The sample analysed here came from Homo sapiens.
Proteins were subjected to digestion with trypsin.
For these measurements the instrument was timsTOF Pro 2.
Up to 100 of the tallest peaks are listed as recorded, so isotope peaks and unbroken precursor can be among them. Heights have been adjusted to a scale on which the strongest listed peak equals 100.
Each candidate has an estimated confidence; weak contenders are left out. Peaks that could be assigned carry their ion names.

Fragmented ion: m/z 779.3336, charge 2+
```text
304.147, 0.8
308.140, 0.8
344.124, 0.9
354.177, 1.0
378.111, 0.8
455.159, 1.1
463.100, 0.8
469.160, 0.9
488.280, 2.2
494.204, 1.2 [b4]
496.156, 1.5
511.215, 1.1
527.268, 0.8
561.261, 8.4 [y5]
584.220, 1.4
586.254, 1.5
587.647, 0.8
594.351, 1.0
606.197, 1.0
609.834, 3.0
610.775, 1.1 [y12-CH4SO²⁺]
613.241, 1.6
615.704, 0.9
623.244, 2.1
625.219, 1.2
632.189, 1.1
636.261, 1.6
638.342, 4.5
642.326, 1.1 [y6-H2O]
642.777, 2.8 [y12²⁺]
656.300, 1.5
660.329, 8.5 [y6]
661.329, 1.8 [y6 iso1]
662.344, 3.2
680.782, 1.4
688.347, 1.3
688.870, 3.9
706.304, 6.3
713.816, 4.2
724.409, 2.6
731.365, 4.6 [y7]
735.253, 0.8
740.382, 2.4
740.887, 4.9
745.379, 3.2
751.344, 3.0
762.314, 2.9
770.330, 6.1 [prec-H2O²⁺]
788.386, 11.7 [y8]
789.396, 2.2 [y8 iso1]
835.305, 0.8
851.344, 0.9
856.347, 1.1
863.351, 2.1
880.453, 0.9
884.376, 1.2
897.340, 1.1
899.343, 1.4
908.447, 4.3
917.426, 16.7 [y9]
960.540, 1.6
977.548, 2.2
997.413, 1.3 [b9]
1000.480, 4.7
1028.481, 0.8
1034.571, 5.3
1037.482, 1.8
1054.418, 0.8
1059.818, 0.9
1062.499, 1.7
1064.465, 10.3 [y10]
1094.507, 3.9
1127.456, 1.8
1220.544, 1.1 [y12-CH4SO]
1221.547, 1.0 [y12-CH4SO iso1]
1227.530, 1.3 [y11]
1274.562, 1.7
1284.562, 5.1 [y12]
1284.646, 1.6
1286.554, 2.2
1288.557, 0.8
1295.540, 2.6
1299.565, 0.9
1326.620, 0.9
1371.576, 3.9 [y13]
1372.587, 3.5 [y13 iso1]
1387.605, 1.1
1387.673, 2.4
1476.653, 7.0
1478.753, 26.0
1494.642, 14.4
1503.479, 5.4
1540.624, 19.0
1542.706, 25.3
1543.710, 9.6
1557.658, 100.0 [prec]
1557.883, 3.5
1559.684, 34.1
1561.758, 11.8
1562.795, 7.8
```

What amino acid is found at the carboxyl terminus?
That is arginine (R).

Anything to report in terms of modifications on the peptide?
Yes, it bears oxidation on M5.

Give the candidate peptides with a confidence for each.
WSGYM[Oxidation]EGAVEAGER
Match probability: 0.99

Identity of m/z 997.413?
What appears at m/z 997.413 is b9, namely the first 9 residues (WSGYMEGAV), charge 1+.

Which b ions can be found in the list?
b4 and b9.

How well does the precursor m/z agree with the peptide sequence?
The calculated m/z is 779.3356, so the error is -2.5 ppm.